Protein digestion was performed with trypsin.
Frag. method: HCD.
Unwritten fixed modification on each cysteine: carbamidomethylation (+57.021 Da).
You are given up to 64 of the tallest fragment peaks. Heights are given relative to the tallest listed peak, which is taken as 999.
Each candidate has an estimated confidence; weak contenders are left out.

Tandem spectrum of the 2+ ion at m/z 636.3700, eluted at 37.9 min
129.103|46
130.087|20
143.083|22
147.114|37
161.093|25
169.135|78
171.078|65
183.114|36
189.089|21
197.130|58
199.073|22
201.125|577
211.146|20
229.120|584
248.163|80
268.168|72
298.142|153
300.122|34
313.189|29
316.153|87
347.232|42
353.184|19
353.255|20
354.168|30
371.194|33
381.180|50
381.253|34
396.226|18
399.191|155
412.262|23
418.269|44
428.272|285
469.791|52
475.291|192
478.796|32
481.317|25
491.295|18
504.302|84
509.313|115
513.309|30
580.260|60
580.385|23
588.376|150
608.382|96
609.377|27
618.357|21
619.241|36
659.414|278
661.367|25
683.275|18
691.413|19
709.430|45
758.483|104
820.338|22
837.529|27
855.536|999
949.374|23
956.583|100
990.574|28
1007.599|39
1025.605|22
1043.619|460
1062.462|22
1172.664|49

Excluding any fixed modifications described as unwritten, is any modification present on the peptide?
No, nothing to report.

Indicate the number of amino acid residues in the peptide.
Number of residues: 13.

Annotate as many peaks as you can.
y1 147.114; y2 248.163; y3 347.232; y4 418.269; y5 475.291; y6 588.376; y7 659.414; y8 758.483; y9 855.536; y9²⁺ 428.272; y10 956.583; y10²⁺ 478.796; y11 1043.619; y12 1172.664; b2 229.120; b3 316.153; y1-H2O 129.103; y1-NH3 130.087; y9-H2O 837.529; y10-H2O²⁺ 469.791; y11-H2O 1025.605; y11-H2O²⁺ 513.309; b3-H2O 298.142; b4-H2O 399.191; a2 201.125; ST-CO internal 161.093; PV-CO internal 169.135; ST-H2O internal 171.078; ST internal 189.089; PV internal 197.130; PVA internal 268.168; ALGA internal 313.189; PVAL internal 381.253; PVALGA internal 509.313

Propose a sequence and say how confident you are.
#1 VESTPVALGAVTK | 0.99

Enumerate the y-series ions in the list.
y1, y2, y3, y4, y5, y6, y7, y8, y9, y10, y11 and y12.

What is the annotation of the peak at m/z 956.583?
That's y10 at m/z 956.583, in other words the last 10 residues (TPVALGAVTK), charge 1+.